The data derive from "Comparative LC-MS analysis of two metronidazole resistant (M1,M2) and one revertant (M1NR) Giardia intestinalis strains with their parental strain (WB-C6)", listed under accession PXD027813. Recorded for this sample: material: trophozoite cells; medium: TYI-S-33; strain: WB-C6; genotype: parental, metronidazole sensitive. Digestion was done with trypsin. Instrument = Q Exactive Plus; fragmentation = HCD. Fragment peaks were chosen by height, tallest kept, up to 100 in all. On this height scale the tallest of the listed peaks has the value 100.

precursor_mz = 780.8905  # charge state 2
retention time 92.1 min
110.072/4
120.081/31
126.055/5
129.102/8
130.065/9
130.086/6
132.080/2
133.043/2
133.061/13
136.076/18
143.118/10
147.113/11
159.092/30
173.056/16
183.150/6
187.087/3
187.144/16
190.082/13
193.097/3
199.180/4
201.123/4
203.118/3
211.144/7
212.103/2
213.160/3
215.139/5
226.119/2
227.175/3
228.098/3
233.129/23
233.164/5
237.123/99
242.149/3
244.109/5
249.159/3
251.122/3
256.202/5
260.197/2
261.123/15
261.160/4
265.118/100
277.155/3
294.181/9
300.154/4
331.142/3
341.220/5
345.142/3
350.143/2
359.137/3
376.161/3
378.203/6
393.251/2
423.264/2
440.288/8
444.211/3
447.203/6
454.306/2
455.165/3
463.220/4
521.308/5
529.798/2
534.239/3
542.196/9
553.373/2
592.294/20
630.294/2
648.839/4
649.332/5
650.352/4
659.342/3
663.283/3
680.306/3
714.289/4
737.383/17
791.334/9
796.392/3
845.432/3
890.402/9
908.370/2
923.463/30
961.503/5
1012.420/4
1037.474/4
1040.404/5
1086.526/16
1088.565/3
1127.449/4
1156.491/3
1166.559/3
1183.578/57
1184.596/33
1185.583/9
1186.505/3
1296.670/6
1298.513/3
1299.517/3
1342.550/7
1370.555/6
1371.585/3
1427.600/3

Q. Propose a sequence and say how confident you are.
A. TYLPYWSEQVFK
How sure: 99%

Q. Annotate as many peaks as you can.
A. 120.08 [immonium F] | 129.10 [y1-H2O] | 130.09 [y1-NH3] | 136.08 [immonium Y] | 147.11 [y1] | 159.09 [immonium W] | 183.15 [internal-LP-CO] | 211.14 [internal-LP] | 233.13 [internal-PY-CO] | 237.12 [a2] | 261.12 [internal-PY] | 265.12 [b2] | 277.16 [y2-NH3] | 294.18 [y2] | 345.14 [internal-SEQ] | 378.20 [b3] | 393.25 [y3] | 444.21 [internal-SEQV] | 447.20 [internal-PYW] | 521.31 [y4] | 534.24 [internal-PYWS] | 592.29 [y9^2] | 648.84 [y10^2] | 650.35 [y5] | 737.38 [y6] | 791.33 [internal-PYWSEQ] | 923.46 [y7] | 1086.53 [y8] | 1166.56 [y9-NH3] | 1183.58 [y9] | 1296.67 [y10]

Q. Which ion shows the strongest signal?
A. m/z 265.118, ion b2, the first 2 residues (TY), charge 1+.

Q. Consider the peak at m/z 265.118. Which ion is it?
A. m/z 265.118 is b2: the first 2 residues (TY), charge 1+.

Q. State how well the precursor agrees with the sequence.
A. By calculation the m/z is 780.8903, which means an error of +0.3 ppm.